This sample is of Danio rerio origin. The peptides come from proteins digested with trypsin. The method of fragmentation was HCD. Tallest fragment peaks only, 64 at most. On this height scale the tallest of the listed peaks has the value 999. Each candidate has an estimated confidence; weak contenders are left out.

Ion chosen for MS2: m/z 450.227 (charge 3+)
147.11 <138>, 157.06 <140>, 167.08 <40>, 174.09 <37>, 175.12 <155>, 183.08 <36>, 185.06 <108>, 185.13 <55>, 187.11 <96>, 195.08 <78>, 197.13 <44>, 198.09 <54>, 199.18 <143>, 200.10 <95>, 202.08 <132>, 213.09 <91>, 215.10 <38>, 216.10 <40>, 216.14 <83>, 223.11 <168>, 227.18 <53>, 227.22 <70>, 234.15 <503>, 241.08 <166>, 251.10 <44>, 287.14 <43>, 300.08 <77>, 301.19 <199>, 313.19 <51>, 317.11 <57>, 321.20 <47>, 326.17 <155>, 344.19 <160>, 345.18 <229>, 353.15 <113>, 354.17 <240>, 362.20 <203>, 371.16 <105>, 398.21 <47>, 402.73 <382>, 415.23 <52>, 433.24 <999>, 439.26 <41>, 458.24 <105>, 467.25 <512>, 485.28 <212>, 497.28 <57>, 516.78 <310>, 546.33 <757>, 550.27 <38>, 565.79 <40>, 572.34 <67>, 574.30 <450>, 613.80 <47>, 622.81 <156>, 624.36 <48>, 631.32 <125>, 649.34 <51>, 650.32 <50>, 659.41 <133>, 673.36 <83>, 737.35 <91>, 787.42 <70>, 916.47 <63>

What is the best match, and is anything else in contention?
SNDVEYRPVNR
Confidence in the match: confident, 99%

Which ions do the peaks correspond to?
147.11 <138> ?, 157.06 <140> ?, 167.08 <40> ?, 174.09 <37> a2, 175.12 <155> y1, 183.08 <36> ?, 185.06 <108> b2-NH3, 185.13 <55> ?, 187.11 <96> ?, 195.08 <78> ?, 197.13 <44> ?, 198.09 <54> ?, 199.18 <143> ?, 200.10 <95> ?, 202.08 <132> b2, 213.09 <91> ?, 215.10 <38> ?, 216.10 <40> ?, 216.14 <83> ?, 223.11 <168> ?, 227.18 <53> ?, 227.22 <70> ?, 234.15 <503> ?, 241.08 <166> ?, 251.10 <44> ?, 287.14 <43> ?, 300.08 <77> b3-NH3, 301.19 <199> ?, 313.19 <51> ?, 317.11 <57> b3, 321.20 <47> y5^2, 326.17 <155> ?, 344.19 <160> ?, 345.18 <229> ?, 353.15 <113> ?, 354.17 <240> ?, 362.20 <203> ?, 371.16 <105> ?, 398.21 <47> ?, 402.73 <382> y6^2, 415.23 <52> ?, 433.24 <999> ?, 439.26 <41> ?, 458.24 <105> y7-H2O^2, 467.25 <512> y7^2, 485.28 <212> y4, 497.28 <57> ?, 516.78 <310> y8^2, 546.33 <757> ?, 550.27 <38> ?, 565.79 <40> y9-NH3^2, 572.34 <67> ?, 574.30 <450> y9^2, 613.80 <47> ?, 622.81 <156> y10-NH3^2, 624.36 <48> y5-NH3, 631.32 <125> y10^2, 649.34 <51> ?, 650.32 <50> ?, 659.41 <133> ?, 673.36 <83> ?, 737.35 <91> ?, 787.42 <70> y6-NH3, 916.47 <63> y7-NH3

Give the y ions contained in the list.
y1, y4, y5, y6, y7, y8, y9 and y10.

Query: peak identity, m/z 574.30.
The ion observed at m/z 574.30 is y9^2. It represents the last 9 residues (DVEYRPVNR), charge 2+.

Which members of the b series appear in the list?
b2 and b3.

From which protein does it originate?
Gap junction gamma-1 protein (gjc1, Q92052), residues 102 to 112 (not unique: other genes encoding it, 1).